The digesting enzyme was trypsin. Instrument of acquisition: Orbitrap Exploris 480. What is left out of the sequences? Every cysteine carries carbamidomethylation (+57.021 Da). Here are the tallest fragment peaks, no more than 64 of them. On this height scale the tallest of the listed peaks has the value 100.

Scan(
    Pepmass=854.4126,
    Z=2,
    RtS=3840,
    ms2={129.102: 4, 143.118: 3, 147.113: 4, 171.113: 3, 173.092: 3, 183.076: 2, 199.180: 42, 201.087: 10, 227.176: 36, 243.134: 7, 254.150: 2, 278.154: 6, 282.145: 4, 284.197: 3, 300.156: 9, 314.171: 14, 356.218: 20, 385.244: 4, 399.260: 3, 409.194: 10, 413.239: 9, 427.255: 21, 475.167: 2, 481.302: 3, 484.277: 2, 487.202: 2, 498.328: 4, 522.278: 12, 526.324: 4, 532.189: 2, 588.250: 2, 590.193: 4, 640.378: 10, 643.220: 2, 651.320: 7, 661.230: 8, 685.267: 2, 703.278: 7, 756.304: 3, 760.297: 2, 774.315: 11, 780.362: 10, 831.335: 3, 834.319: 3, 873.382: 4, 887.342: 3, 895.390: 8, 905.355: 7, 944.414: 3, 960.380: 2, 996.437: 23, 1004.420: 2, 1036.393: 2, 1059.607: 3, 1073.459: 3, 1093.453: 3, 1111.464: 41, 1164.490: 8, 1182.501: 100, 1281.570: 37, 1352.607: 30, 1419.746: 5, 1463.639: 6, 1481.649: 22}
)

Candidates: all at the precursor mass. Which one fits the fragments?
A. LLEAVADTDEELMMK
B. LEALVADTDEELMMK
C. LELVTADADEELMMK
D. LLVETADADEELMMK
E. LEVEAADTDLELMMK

Answer A: LLEAVADTDEELMMK. Matches (b and y ions) = 17 for A, 15 for B, 10 for C, 9 for D and 7 for E.

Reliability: near certain
Ion assignments:
- y(1)-H2O, 129.102
- internal-AV-CO, 143.118
- y(1), 147.113
- internal-AV, 171.113
- internal-EA-CO, 173.092
- internal-EA-H2O, 183.076
- a(2), 199.180
- internal-EA, 201.087
- b(2), 227.176
- internal-LE, 243.134
- y(2), 278.154
- internal-EAV-H2O, 282.145
- internal-EAV, 300.156
- internal-LEA, 314.171
- b(3), 356.218
- a(4), 399.260
- y(3), 409.194
- internal-LEAV, 413.239
- b(4), 427.255
- internal-TDEE, 475.167
- internal-DEEL, 487.202
- a(5), 498.328
- y(4), 522.278
- b(5), 526.324
- y(5), 651.320
- y(6), 780.362
- y(7), 895.390
- y(8), 996.437
- y(9)-H2O, 1093.453
- y(9), 1111.464
- y(10)-H2O, 1164.490
- y(10), 1182.501
- y(11), 1281.570
- y(12), 1352.607
- y(13)-H2O, 1463.639
- y(13), 1481.649